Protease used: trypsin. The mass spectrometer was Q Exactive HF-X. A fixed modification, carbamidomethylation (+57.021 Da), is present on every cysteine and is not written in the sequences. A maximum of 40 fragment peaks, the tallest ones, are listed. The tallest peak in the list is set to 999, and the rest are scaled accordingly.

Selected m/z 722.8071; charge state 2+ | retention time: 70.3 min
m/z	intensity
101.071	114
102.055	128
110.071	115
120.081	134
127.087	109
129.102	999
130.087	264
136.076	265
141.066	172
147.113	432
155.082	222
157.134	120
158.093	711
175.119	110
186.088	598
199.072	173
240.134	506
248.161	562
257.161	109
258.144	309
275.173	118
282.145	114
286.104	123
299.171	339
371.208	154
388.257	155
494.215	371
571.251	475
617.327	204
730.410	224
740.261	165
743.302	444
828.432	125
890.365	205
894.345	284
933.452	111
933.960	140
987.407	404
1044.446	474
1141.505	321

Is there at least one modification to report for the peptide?
None.

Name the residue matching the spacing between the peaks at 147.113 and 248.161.
Between the peaks lies a gap of 101.048, matching threonine (T), for which the residue mass is 101.048.

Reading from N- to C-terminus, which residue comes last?
Lysine, symbol K.

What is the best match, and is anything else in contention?
ESSPGPFGCYDTK
Probability correct: 0.99

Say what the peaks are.
102.06 (a1), 120.08 (F immonium), 127.09 (int(PG-CO)), 129.10 (y1-H2O), 130.09 (y1-NH3), 136.08 (Y immonium), 147.11 (y1), 155.08 (int(PG)), 199.07 (b2-H2O), 248.16 (y2), 286.10 (b3-H2O), 494.22 (y8++), 571.25 (y10++), 743.30 (y6), 890.37 (y7), 1044.45 (y9), 1141.51 (y10)

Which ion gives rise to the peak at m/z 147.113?
The peak at m/z 147.113 is y1: the last residue (K), charge 1+.